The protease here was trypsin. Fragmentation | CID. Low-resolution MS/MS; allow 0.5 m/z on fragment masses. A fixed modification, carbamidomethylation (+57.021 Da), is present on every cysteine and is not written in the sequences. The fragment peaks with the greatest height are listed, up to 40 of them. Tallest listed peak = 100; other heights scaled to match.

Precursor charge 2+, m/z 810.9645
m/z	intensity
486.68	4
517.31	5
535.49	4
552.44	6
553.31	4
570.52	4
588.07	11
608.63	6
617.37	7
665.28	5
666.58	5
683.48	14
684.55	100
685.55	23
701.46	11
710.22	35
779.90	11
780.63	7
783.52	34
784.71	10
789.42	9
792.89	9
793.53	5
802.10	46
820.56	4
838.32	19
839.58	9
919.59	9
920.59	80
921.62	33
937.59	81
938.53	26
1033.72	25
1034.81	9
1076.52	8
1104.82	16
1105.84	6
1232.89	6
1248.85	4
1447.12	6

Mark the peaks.
mz,ion
517.31,b4+
588.07,b5+
666.58,y6-H2O+
683.48,b6-H2O+
684.55,y6+
685.55,y6+ iso1
701.46,b6+
710.22,y12++
783.52,y7+
784.71,y7+ iso1
802.10,prec-H2O++
820.56,b7-H2O+
838.32,b7+
919.59,b8-H2O+
920.59,y8+
921.62,y8+ iso1
937.59,b8+
938.53,b8+ iso1
1033.72,y9+
1034.81,y9+ iso1
1104.82,y10+
1105.84,y10+ iso1
1232.89,y11+
1248.85,b11+
1447.12,b13+

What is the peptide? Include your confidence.
TTWQAIHVPTIVVR
Certainty: 0.99
Competing matches: -